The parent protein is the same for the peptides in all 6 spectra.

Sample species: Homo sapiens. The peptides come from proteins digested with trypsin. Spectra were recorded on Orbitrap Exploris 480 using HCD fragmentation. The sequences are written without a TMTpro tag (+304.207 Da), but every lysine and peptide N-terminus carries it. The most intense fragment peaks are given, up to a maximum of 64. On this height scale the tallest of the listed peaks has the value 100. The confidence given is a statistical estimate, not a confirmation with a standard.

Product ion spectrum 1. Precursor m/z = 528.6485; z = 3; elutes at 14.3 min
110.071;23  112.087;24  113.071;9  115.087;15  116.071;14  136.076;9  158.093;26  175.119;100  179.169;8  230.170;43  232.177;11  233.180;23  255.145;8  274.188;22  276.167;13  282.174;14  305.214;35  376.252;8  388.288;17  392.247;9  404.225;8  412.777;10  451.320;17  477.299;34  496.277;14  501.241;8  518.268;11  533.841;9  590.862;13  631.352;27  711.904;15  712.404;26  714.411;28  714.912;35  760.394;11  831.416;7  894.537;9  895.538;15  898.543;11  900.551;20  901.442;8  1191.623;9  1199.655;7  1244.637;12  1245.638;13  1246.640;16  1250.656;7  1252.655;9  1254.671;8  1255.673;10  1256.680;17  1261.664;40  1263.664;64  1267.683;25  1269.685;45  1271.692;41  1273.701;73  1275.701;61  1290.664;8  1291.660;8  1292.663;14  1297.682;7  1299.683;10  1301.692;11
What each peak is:
mz,ion
175.119,y1+
276.167,y2+
404.225,y3+
518.268,y4+
631.352,y5+
760.394,y6+
392.247,b1+
412.777,b2++
477.299,b3++
533.841,b4++
590.862,b5++
158.093,y1-NH3+
501.241,y4-NH3+
112.087,imm. R-NH3
305.214,tag ion
Best candidate: SKEINQTR (confidence 99%)

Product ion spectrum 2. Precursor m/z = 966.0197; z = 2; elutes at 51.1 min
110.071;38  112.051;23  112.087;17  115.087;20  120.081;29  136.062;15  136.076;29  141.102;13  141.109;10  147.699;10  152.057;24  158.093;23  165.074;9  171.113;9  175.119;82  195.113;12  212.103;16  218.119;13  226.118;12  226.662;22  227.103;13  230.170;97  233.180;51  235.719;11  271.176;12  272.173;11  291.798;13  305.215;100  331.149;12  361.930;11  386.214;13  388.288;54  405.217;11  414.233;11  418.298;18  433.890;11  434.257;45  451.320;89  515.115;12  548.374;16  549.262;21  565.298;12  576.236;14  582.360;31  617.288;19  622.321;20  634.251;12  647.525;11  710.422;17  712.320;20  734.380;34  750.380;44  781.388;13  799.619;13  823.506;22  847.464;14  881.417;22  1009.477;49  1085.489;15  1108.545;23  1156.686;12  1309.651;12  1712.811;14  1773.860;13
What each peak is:
mz,ion
451.320,y1+
582.360,y2+
710.422,y3+
823.506,y4+
434.257,b1+
565.298,b2+
622.321,b3+
750.380,b4+
881.417,b5+
1009.477,b6+
1108.545,b7+
305.215,tag ion
Best candidate: EMGQMQVLQMK (confidence 99%)

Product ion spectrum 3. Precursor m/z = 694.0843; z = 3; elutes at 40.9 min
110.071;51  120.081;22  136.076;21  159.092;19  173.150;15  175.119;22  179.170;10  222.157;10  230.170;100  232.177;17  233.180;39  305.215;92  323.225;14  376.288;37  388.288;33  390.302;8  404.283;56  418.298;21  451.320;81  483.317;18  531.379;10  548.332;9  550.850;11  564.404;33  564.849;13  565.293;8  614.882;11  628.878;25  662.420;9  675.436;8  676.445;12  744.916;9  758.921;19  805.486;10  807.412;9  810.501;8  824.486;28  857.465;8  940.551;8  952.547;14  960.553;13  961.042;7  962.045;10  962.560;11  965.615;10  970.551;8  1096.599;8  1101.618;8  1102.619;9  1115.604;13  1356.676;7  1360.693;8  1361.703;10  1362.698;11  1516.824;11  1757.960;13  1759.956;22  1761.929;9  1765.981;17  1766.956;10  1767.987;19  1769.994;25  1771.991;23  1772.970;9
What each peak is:
mz,ion
451.320,y1+
564.404,y2+
824.486,y4+
952.547,y5+
1115.604,y6+
404.283,b1+
483.317,b3++
564.849,b4++
628.878,b5++
1516.824,b7+
758.921,b7++
675.436,y3-H2O+
376.288,a1+
136.076,imm. Y
305.215,tag ion
Best candidate: VKEYQMELK (confidence 99%)

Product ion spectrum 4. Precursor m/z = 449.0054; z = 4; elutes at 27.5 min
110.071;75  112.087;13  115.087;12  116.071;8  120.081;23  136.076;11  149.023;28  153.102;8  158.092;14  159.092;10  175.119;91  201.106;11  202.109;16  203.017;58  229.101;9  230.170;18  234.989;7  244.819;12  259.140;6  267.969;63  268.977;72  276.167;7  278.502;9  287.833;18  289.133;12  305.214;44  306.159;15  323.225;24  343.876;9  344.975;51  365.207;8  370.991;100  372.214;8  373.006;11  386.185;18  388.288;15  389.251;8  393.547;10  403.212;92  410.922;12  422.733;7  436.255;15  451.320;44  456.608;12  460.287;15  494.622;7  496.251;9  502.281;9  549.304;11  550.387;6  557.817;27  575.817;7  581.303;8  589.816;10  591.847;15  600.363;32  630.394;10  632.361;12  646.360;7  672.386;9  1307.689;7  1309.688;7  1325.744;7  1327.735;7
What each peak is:
mz,ion
175.119,y1+
306.159,y2+
403.212,y3+
202.109,y3++
502.281,y4+
672.386,y6+
244.819,b3+++
287.833,b4+++
589.816,b7++
393.547,b7+++
646.360,b8++
158.092,y1-NH3+
289.133,y2-NH3+
386.185,y3-NH3+
422.733,b4-NH3++
496.251,b5-NH3++
581.303,b7-NH3++
112.087,imm. R-NH3
305.214,tag ion
Best candidate: RRDEM[Oxidation]LGLVPMR (confidence 90%)

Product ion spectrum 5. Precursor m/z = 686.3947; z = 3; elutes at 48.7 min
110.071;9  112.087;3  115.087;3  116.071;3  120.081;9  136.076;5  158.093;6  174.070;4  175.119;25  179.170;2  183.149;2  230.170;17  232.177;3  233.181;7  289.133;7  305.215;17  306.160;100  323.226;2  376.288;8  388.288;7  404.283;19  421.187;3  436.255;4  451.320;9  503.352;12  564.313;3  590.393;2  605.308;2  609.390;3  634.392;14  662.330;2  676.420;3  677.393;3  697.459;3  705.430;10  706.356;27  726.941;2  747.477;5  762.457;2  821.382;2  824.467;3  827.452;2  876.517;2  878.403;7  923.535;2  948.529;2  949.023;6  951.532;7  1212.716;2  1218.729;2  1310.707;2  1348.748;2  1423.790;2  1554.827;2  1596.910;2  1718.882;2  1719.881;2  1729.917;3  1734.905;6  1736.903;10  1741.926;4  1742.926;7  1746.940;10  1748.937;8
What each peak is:
mz,ion
175.119,y1+
306.160,y2+
421.187,y3+
605.308,y5+
706.356,y6+
821.382,y7+
878.403,y8+
1310.707,y9+
1423.790,y10+
1554.827,y11+
827.452,y12++
404.283,b1+
503.352,b2+
634.392,b3+
747.477,b4+
590.393,b5++
676.420,b7++
726.941,b8++
762.457,b9++
876.517,b11++
158.093,y1-NH3+
289.133,y2-NH3+
376.288,a1+
112.087,imm. R-NH3
305.215,tag ion
Best candidate: VVMLKGDTALDMR (confidence 99%)

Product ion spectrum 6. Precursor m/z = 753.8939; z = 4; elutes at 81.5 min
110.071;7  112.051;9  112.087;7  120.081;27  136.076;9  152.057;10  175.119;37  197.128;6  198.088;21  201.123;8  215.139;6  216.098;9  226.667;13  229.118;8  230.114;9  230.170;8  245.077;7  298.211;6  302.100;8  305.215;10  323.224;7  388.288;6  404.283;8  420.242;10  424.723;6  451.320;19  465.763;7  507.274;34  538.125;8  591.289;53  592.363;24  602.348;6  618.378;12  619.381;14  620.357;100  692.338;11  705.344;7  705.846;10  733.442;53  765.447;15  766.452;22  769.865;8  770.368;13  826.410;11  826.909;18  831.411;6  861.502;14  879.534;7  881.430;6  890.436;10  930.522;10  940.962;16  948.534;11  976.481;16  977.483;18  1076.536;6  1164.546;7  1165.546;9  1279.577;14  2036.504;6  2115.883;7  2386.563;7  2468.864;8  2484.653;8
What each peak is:
mz,ion
175.119,y1+
692.338,y6+
424.723,y7++
977.483,y8+
591.289,y10++
705.344,y12++
769.865,y13++
826.410,y14++
890.436,y15++
940.962,y16++
976.481,y17++
1076.536,y19++
420.242,b1+
507.274,b2+
620.357,b3+
733.442,b4+
861.502,b5+
948.534,b6+
831.411,y7-NH3+
1164.546,y10-NH3+
1279.577,y11-NH3+
881.430,y15-H2O++
602.348,b3-H2O+
930.522,b6-H2O+
592.363,a3+
198.088,internal QS-H2O
201.123,internal SL
216.098,internal QS
229.118,internal LD
230.114,internal TQ
112.087,imm. R-NH3
120.081,imm. F
305.215,tag ion
705.846,y12++ iso1
770.368,y13++ iso1
826.909,y14++ iso1
1165.546,y10-NH3+ iso1
Best candidate: DSLIQSLATQLELDGFERGPFSER (confidence 99%)

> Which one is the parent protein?
DNA repair protein RAD50 (RAD50, Q92878).

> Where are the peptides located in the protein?
VKEYQMELK (203-211), DSLIQSLATQLELDGFERGPFSER (368-391), SKEINQTR (584-591), RRDEMLGLVPMR (725-736), EMGQMQVLQMK (1044-1054), VVMLKGDTALDMR (1186-1198).

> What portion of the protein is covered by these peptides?
77 of its 1312 residues (6%).